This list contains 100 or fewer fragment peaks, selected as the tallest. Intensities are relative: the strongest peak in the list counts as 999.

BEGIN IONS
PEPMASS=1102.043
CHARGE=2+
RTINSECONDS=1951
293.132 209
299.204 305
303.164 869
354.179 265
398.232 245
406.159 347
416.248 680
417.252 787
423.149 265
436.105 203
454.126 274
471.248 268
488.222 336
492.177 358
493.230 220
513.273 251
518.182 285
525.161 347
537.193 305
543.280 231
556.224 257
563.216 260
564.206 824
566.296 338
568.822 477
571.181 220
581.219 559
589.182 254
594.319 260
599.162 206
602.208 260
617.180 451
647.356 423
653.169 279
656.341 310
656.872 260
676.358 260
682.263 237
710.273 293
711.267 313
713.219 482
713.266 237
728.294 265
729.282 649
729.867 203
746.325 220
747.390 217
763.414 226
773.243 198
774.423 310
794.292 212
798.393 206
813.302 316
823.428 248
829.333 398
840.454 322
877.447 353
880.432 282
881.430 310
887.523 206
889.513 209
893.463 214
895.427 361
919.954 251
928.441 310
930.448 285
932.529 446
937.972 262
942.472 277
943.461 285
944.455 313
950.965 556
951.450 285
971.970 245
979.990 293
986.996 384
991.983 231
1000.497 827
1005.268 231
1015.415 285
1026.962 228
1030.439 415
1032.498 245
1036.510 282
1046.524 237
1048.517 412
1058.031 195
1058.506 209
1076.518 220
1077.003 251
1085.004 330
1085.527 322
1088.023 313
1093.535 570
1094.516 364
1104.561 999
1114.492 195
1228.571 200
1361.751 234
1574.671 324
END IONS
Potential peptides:
1. QDSSYFTGQVLHPNGGVIVNA	likely
Precursor neutral mass: 2202.071 Da
Fragment ions: 303.16 is y3 | 416.25 is y4 | 563.22 is b5-H2O | 581.22 is b5 | 710.27 is b6-H2O | 711.27 is b6-NH3 | 728.29 is b6 | 823.43 is y9-NH3 | 829.33 is b7 | 840.45 is y9 | 893.46 is y17 2+ | 950.97 is b18 2+ | 971.97 is y19-NH3 2+ | 991.98 is b19-NH3 2+ | 1000.50 is b19 2+ | 1048.52 is b20-H2O 2+ | 1093.54 is p-NH3 2+

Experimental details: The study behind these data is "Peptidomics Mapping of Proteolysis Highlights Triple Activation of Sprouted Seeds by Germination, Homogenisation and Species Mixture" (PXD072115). The data come from timsTOF Pro.